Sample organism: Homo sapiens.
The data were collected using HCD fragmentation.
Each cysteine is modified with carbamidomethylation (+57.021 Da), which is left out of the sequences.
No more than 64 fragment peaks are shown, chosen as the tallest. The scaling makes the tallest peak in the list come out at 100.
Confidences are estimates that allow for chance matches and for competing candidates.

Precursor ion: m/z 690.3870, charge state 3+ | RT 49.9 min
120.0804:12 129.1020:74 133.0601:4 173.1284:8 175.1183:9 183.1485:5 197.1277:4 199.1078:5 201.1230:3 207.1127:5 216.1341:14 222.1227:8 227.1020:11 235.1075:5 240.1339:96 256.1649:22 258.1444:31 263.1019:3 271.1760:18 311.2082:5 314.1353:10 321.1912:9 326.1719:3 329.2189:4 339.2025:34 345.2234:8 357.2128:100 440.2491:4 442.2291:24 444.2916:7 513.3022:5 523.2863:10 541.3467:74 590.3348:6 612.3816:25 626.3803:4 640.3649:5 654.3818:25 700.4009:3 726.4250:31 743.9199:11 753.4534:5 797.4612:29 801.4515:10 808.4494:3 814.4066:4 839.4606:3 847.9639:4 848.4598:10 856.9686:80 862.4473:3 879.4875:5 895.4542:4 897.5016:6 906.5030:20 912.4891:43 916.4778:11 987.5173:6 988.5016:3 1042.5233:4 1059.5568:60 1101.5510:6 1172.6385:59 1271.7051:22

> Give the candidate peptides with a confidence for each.
EKVPESKVIFDANAPVAVR (confidence 0.99)

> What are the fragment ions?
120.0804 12 imm. F
129.1020 74 ?
133.0601 4 ?
173.1284 8 ?
175.1183 9 y1+
183.1485 5 ?
197.1277 4 internal VP
199.1078 5 internal PE-CO
201.1230 3 ?
207.1127 5 ?
216.1341 14 internal SK
222.1227 8 ?
227.1020 11 internal PE
235.1075 5 internal FD-CO
240.1339 96 b2-H2O+
256.1649 22 ?
258.1444 31 b2+
263.1019 3 internal FD
271.1760 18 y5++
311.2082 5 ?
314.1353 10 internal PES
321.1912 9 ?
326.1719 3 internal VPE
329.2189 4 a3+
339.2025 34 b3-H2O+
345.2234 8 y3+
357.2128 100 b3+
440.2491 4 b8-H2O++
442.2291 24 internal PESK
444.2916 7 y4+
513.3022 5 ?
523.2863 10 ?
541.3467 74 y5+
590.3348 6 ?
612.3816 25 y6+
626.3803 4 ?
640.3649 5 ?
654.3818 25 internal PESKVI
700.4009 3 y13++
726.4250 31 y7+
743.9199 11 y14++
753.4534 5 ?
797.4612 29 y8+
801.4515 10 ?
808.4494 3 y15++
814.4066 4 ?
839.4606 3 ?
847.9639 4 y16-H2O++
848.4598 10 y16-NH3++
856.9686 80 y16++
862.4473 3 ?
879.4875 5 b8-H2O+
895.4542 4 y9-NH3+
897.5016 6 b8+
906.5030 20 y17++
912.4891 43 y9+
916.4778 11 ?
987.5173 6 ?
988.5016 3 ?
1042.5233 4 y10-NH3+
1059.5568 60 y10+
1101.5510 6 ?
1172.6385 59 y11+
1271.7051 22 y12+

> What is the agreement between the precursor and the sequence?
That is an error of +3.6 ppm, since the calculated m/z is 690.3845.

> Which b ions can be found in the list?
b2, b3 and b8.

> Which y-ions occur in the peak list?
y1, y3, y4, y5, y6, y7, y8, y9, y10, y11, y12, y13, y14, y15, y16 and y17.

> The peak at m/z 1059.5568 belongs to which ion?
The ion y10+ accounts for m/z 1059.5568: the last 10 residues (FDANAPVAVR), charge 1+.